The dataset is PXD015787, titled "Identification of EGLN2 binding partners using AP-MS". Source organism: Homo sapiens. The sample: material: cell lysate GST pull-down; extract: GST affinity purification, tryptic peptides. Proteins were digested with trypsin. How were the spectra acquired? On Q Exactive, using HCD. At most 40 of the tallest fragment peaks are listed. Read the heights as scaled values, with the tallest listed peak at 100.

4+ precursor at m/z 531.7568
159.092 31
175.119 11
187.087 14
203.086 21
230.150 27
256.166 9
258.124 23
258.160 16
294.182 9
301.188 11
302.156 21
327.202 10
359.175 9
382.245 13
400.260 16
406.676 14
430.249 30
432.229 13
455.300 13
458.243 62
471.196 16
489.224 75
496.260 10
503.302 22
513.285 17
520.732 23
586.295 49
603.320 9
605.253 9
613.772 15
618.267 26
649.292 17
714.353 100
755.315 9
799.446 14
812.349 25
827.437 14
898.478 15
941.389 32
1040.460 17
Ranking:
1) [Carbamidomethyl]-SIRGDQIAWVEGHEPGC[Carbamidomethyl]R, probability 60%
2) SIRGD[Carbamidomethyl]QIAWVEGHEPGC[Carbamidomethyl]R, probability 15%
These differ only in where the modification sits.
Identified fragments, assuming the first:
159.092	Imm-W
175.119	y1
230.150	a2
258.124	internal-AW
406.676	y7 2+
471.196	y8 2+
489.224	y4
520.732	y9 2+
586.295	b5
605.253	y10-NH3 2+
613.772	y10 2+
618.267	y5
649.292	y11 2+
714.353	b6
799.446	a7
812.349	y7
827.437	b7
898.478	b8
941.389	y8
1040.460	y9